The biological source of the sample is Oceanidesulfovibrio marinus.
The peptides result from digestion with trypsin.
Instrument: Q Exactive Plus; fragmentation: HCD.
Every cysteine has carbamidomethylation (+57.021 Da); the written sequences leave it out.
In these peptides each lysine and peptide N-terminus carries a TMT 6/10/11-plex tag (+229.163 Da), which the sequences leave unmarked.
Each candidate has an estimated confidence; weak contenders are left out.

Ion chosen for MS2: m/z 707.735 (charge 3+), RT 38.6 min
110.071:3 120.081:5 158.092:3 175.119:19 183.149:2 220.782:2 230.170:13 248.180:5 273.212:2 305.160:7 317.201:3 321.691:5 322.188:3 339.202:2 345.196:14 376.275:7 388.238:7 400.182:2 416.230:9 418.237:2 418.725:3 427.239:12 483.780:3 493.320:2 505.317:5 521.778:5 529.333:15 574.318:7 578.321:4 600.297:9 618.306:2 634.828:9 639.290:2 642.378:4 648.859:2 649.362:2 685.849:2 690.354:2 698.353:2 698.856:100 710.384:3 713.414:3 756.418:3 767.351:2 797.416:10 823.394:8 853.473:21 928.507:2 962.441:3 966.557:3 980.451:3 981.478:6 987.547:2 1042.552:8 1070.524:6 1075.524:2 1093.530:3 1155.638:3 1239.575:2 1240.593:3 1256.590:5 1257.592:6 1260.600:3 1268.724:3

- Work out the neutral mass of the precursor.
  M = (m/z − 1.00728) × 3 = 2120.183 Da.

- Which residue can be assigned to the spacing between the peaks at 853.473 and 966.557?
  The match is leucine or isoleucine (L/I): gap 113.084, residue mass 113.084.

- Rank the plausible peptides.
  WIPSSQNILPNHEK
Estimated probability: 99%

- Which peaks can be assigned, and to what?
    110.071 H immonium
  230.170 tag ion
  321.691 y3^2
  376.275 y1
  400.182 PSSQ internal
  418.237 y5-H2O^2
  418.725 y5-NH3^2
  427.239 y5^2
  483.780 y6^2
  505.317 y2
  529.333 b2
  642.378 y3
  713.414 b4
  756.418 y4
  853.473 y5
  928.507 b6
  966.557 y6
  1042.552 b7
  1155.638 b8
  1268.724 b9

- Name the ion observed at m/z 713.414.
  The signal at m/z 713.414 is annotated b4: the first 4 residues (WIPS), charge 1+.

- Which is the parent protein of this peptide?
  Amidohydrolase-related domain-containing protein (E8L03_11535, A0ABX6NGX8), residues 136 to 149.

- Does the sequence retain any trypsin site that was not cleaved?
  No.

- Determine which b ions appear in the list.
  b2, b4, b6, b7, b8 and b9.